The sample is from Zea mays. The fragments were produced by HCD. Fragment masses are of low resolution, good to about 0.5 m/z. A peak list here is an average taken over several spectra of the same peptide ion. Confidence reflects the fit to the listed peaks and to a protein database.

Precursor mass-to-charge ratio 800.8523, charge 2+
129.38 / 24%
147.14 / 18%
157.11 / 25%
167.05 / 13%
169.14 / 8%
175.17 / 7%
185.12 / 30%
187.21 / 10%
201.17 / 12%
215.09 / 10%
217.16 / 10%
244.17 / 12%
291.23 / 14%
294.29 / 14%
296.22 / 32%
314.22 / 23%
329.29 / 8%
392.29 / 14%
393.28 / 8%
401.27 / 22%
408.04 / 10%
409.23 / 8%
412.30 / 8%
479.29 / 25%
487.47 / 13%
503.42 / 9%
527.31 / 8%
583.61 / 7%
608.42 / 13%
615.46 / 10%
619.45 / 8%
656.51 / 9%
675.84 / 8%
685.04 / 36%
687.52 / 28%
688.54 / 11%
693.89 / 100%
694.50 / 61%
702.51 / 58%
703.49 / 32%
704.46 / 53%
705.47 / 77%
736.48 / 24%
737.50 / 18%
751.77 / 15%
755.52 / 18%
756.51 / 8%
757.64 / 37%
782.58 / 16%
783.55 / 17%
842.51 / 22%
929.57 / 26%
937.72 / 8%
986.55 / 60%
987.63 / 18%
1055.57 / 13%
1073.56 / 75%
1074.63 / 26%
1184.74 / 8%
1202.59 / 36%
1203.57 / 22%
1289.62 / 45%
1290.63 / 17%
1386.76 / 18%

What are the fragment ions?
147.14 -> y1; 291.23 -> y3; 392.29 -> y4; 479.29 -> y5; 608.42 -> y6; 755.52 -> y7; 842.51 -> y8; 929.57 -> y9; 986.55 -> y10; 1073.56 -> y11; 1202.59 -> y12; 1289.62 -> y13; 1386.76 -> y14; 693.89 -> y14++; 215.09 -> b2; 615.46 -> b6; 217.16 -> y2-NH3; 1055.57 -> y11-H2O; 1184.74 -> y12-H2O; 685.04 -> y14-H2O++; 294.29 -> b3-H2O; 187.21 -> a2; 756.51 -> y7 M+1; 987.63 -> y10 M+1; 1074.63 -> y11 M+1; 1203.57 -> y12 M+1; 1290.63 -> y13 M+1

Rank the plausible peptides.
VDPSESGSSFESTGSK, secure

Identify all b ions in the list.
b2 and b6.